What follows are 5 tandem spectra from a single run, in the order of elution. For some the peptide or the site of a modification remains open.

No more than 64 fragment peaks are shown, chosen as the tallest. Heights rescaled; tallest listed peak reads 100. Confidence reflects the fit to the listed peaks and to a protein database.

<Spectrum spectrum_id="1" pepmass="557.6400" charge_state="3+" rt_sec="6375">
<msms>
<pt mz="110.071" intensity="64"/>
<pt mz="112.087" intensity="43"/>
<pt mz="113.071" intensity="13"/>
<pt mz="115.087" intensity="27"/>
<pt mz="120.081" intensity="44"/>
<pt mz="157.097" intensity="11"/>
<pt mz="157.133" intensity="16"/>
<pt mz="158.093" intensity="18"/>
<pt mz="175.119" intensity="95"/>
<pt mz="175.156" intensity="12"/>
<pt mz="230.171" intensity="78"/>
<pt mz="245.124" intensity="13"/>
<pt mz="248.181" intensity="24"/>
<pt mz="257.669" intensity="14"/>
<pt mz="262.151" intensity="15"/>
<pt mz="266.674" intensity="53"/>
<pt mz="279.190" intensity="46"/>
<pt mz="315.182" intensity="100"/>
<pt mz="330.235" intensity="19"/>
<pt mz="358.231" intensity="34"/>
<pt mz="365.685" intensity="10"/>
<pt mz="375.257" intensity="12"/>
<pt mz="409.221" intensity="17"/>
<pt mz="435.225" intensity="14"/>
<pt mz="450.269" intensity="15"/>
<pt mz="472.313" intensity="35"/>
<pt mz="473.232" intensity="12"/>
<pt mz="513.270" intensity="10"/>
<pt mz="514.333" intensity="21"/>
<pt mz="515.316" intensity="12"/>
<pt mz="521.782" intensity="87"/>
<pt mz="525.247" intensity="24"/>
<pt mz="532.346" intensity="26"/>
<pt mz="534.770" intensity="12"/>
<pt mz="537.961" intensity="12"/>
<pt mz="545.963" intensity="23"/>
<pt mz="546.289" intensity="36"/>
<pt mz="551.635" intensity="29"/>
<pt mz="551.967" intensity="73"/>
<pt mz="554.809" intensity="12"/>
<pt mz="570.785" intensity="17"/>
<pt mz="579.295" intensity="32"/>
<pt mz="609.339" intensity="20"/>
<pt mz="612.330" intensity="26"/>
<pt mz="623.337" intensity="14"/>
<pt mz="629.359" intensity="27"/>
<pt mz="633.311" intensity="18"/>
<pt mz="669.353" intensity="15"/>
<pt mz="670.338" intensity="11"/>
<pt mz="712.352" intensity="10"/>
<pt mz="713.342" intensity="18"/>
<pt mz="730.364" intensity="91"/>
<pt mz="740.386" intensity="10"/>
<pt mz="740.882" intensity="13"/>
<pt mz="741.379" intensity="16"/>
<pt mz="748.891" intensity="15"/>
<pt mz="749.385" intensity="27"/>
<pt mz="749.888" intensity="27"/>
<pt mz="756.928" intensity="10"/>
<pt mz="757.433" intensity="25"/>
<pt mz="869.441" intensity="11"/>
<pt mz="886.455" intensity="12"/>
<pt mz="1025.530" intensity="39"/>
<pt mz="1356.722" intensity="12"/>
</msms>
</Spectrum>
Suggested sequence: [TMT6plex]-QRN[Deamidated]GVRPSHFSR
Match confidence: firm, 99%
Lower-ranked matches: -
Molecular formula: C68[13C]4H116N25[15N]O20; Precursor error: +1.1 ppm; Backbone bonds with an ion: 8 of 11; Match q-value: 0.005; Observed mass: 1669.898 Da
Peak identities:
315.182 → b3 2+
175.119 → y1
730.364 → y6
521.782 → y9 2+
230.171 → whole tag
551.967 → p-NH3 3+
110.071 → imm(H)
120.081 → imm(F)
112.087 → imm(R-NH3)
1025.530 → y9-NH3
358.231 → b1
579.295 → y10 2+
551.635 → p-H2O 3+
629.359 → b3
612.330 → b3-NH3
514.333 → b2
330.235 → a1
633.311 → y5
713.342 → y6-NH3
158.093 → y1-NH3
570.785 → y10-NH3 2+
409.221 → y3
741.379 → b11-NH3 2+ 13C2
262.151 → y2
669.353 → b4-NH3
623.337 → b9-NH3 2+
257.669 → b2 2+
435.225 → y7-NH3 2+
245.124 → y2-NH3
740.882 → b11-NH3 2+ 13C
554.809 → b8-NH3 2+
869.441 → y7-NH3
157.097 → int. GV
513.270 → y9-NH3 2+
712.352 → y6-H2O
740.386 → b11-NH3 2+
365.685 → y6 2+

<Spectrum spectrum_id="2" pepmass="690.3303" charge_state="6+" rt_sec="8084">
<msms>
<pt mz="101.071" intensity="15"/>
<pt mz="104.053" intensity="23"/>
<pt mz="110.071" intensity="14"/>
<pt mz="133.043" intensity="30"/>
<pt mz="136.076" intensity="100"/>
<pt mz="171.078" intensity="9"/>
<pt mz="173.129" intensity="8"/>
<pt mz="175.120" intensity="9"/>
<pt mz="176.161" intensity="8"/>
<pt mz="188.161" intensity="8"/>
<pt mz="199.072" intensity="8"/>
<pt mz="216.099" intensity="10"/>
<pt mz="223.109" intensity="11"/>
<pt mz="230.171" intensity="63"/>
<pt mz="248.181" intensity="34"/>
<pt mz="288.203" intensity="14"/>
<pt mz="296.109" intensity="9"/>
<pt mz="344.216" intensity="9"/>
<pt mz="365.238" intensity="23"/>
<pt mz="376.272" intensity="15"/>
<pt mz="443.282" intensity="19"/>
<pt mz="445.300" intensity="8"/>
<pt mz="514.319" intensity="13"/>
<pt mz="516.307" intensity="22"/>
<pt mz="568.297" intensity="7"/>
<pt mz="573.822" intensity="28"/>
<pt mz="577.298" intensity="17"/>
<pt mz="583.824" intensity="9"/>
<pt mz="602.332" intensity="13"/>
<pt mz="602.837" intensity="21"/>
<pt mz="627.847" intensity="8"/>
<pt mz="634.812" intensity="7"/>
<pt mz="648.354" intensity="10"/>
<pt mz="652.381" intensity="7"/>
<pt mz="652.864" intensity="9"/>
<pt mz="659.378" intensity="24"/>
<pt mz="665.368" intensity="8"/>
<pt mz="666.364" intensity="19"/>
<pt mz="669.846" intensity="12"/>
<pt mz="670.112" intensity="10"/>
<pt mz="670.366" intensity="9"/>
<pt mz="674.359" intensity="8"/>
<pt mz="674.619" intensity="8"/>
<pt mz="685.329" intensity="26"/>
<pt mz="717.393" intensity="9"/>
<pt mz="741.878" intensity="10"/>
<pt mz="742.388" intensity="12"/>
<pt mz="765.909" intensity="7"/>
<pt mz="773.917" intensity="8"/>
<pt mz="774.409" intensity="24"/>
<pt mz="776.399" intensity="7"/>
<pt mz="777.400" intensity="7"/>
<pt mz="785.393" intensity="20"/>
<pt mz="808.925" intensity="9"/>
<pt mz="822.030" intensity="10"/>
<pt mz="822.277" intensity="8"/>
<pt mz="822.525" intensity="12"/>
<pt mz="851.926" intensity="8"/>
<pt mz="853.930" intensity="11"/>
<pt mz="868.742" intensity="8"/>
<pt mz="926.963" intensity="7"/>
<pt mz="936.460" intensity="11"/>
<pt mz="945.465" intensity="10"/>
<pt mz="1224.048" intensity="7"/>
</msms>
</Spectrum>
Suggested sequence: [TMT6plex]-NVAC[Carbamidomethyl]K[TMT6plex]N[Deamidated]GQTNC[Carbamidomethyl]YQSYSTMSITDC[Carbamidomethyl]RETGSSK[TMT6plex] isolated at M+1
Match confidence: good, 90%
Lower-ranked matches: -
Molecular formula: C160[13C]12H278N45[15N]3O61S4; Backbone bonds with an ion: 16 of 29; Observed mass: 4135.938 Da (M+1 peak)
Peak identities:
136.076 → imm(Y)
230.171 → whole tag
133.043 → imm(C(cam))
573.822 → b6 2+
685.329 → y10 2+
104.053 → imm(M)
516.307 → b5 2+
602.837 → b7 2+ 13C
785.393 → y12 2+
443.282 → b2
666.364 → b8 2+
577.298 → y8 2+
101.071 → imm(Q)
376.272 → y1
602.332 → b7 2+
514.319 → b3
853.930 → b11 2+
741.878 → y11 2+
216.099 → int. TN
344.216 → b1
773.917 → b10 2+
674.359 → b4
445.300 → y2-H2O
568.297 → y8-H2O 2+
776.399 → y12-H2O 2+
634.812 → y9 2+

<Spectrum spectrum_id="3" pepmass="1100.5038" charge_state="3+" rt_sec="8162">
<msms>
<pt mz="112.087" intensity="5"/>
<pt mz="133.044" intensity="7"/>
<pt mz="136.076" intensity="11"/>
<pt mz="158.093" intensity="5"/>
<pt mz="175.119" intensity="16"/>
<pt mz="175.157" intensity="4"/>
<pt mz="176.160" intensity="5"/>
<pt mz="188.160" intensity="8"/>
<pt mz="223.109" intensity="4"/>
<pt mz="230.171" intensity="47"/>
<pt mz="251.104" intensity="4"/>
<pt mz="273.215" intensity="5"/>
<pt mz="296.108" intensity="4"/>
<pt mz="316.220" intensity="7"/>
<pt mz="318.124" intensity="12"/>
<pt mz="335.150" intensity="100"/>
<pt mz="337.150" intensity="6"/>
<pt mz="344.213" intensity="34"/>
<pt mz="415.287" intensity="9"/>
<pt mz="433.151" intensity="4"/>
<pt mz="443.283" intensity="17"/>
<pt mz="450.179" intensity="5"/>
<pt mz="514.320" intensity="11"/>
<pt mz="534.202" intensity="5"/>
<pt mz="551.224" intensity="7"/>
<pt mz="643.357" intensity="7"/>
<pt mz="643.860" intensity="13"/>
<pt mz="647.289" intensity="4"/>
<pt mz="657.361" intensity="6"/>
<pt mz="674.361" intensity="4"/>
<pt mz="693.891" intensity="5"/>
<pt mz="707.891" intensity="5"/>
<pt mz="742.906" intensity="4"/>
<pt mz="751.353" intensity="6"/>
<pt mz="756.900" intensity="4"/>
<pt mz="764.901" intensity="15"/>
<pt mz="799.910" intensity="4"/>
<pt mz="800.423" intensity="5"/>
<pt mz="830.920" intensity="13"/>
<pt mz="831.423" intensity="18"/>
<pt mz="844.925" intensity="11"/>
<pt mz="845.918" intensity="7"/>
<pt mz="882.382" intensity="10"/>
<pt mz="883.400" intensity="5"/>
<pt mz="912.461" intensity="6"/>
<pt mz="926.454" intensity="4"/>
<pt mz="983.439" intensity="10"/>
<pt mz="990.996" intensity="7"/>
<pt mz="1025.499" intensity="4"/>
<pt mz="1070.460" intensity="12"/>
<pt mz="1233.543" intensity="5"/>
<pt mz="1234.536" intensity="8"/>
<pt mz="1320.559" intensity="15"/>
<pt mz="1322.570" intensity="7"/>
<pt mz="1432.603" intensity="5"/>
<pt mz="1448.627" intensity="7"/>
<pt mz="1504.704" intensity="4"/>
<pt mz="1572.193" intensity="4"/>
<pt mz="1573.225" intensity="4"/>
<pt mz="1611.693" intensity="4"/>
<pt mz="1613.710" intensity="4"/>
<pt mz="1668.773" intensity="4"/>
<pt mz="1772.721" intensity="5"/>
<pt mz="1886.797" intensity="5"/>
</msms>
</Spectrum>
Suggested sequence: [TMT6plex]-NVAC[Carbamidomethyl]K[TMT6plex]NGQ[Ammonia-loss]TNC[Carbamidomethyl]YQSYSTMSITDC[Carbamidomethyl]R
Match confidence: speculative, 35%
Lower-ranked matches: [TMT6plex]-NVAC[Carbamidomethyl]K[TMT6plex]N[Ammonia-loss]GQTNC[Carbamidomethyl]YQSYSTMSITDC[Carbamidomethyl]R (speculative, 35%); another sequence or form (speculative, 30%)
The fragments leave the site open.
Observed mass: 3298.490 Da
Peak identities under the best match:
335.150 → y2
230.171 → whole tag
344.213 → b1
443.283 → b2
175.119 → y1
1320.559 → y11
764.901 → b10 2+
1070.460 → y9
318.124 → y2-NH3
844.925 → b11 2+
136.076 → imm(Y)
514.320 → b3
983.439 → y8
882.382 → y7
415.287 → a2
316.220 → a1
551.224 → y4
1448.627 → y12
133.044 → imm(C(cam))
657.361 → b8 2+
751.353 → y6
707.891 → b9 2+
112.087 → imm(R-NH3)
158.093 → y1-NH3
534.202 → y4-NH3
1233.543 → y10
450.179 → y3
926.454 → b12 2+
251.104 → int. SY
1611.693 → y13
223.109 → int. SY-CO
1025.499 → b14-NH3 2+
674.361 → b4
647.289 → y5-NH3
433.151 → y3-NH3

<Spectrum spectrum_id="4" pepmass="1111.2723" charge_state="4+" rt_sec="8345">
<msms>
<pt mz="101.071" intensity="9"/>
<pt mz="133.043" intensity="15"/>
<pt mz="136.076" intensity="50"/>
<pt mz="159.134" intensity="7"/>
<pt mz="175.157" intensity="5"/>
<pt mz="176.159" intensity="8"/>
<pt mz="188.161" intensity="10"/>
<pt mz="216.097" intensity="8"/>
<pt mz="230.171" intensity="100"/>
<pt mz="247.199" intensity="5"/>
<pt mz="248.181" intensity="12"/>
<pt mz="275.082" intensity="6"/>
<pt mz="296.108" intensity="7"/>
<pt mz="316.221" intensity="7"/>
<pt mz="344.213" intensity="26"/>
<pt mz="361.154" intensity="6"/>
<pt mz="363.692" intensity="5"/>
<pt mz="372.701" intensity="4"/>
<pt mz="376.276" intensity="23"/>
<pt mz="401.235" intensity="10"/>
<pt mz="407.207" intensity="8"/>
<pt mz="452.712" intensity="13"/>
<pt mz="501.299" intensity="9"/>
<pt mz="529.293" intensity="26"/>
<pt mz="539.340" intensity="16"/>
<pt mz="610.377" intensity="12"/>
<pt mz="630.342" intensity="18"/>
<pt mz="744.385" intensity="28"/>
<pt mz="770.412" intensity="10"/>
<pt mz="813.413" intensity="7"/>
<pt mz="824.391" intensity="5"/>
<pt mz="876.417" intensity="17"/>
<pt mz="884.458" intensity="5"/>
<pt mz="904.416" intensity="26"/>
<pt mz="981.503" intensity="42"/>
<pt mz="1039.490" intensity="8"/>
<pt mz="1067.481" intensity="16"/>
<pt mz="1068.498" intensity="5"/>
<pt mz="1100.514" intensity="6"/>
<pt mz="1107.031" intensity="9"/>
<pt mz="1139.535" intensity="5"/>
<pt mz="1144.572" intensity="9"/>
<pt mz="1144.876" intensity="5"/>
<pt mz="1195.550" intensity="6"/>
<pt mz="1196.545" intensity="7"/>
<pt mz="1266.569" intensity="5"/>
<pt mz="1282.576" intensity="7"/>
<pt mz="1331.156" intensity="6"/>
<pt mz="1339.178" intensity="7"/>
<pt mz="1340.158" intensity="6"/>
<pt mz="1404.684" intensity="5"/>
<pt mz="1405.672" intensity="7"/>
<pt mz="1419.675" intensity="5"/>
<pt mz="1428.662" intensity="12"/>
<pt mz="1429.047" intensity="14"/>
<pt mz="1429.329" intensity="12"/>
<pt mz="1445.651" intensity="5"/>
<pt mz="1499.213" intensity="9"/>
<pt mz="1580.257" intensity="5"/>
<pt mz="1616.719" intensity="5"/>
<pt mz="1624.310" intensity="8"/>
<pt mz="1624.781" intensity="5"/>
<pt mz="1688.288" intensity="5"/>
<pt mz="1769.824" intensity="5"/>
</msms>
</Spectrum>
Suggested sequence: no peptide assigned
Observed mass: 4441.060 Da

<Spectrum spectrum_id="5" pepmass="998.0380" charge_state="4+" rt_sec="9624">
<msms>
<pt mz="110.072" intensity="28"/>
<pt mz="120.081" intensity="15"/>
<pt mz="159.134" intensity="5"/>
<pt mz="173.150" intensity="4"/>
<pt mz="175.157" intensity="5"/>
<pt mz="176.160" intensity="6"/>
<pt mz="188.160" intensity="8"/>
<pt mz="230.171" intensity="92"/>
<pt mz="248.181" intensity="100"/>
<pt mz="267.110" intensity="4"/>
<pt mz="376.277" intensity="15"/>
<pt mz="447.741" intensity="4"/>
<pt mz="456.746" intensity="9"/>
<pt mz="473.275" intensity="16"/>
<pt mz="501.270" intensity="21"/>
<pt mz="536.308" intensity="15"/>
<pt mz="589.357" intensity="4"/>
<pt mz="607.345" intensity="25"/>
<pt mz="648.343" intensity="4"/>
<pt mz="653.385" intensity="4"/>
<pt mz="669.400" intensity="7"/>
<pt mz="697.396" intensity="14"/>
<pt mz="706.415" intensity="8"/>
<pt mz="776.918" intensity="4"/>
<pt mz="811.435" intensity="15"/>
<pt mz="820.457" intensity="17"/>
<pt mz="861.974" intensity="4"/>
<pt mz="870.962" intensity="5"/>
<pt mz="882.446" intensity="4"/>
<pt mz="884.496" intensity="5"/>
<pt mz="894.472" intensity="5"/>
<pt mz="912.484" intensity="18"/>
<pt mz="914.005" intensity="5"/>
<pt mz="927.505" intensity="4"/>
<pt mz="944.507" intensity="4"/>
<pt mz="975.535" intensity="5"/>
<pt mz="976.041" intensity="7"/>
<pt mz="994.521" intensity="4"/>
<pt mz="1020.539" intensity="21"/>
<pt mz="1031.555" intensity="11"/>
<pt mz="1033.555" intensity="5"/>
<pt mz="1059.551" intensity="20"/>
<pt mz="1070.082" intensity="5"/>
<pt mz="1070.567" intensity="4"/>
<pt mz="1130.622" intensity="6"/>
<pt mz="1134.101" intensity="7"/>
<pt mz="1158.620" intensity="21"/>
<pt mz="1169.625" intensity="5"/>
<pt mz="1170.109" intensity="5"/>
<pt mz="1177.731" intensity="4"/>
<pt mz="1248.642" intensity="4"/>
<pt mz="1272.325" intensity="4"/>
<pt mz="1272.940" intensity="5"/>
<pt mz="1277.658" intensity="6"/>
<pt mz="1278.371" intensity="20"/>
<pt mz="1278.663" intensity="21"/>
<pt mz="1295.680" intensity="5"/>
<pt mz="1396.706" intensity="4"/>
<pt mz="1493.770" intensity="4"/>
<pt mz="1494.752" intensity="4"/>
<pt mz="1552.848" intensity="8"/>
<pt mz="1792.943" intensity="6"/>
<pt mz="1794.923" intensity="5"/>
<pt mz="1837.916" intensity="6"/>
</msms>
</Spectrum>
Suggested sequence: [TMT6plex]-C[Carbamidomethyl]K[TMT6plex]PVN[Ammonia-loss]TFVHESLADVQAVC[Carbamidomethyl]SQK[TMT6plex]NVAC[Carbamidomethyl]K[TMT6plex]
Match confidence: fair, 65%
Lower-ranked matches: another sequence or form (speculative, 35%)
Observed mass: 3988.123 Da
Peak identities:
230.171 → whole tag
110.072 → imm(H)
607.345 → y3
1020.539 → b14 2+
820.457 → y5
536.308 → y2
120.081 → imm(F)
376.277 → y1
706.415 → y4
1552.848 → y9
976.041 → y13 2+ 13C
1134.101 → b16 2+
1169.625 → b17 2+
975.535 → y13 2+
870.962 → b11 2+
1070.082 → b15 2+
927.505 → b12 2+
861.974 → y11 2+
653.385 → y7 2+
589.357 → y6 2+
776.918 → y9 2+

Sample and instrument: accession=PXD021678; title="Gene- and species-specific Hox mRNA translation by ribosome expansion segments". Sample from Mus musculus. The study asks how a stem-loop in the 5' UTR of mouse Hoxa9 mRNA recruits ribosomes through rRNA expansion segment ES9S. RNA-protein complexes were pulled down with 4xS1m-aptamer fusion RNAs (Hoxa9 elements P3 and P4 in C3H/10T1/2 cell lysate; Hoxa9 IRES180 and an unrelated viral IRES in E11.5 embryo lysate) against an aptamer-only control, and quantified by TMT 6plex. Digestion: trypsin. The peptide ions were fragmented by HCD; the mass spectrometer was LTQ Orbitrap Elite.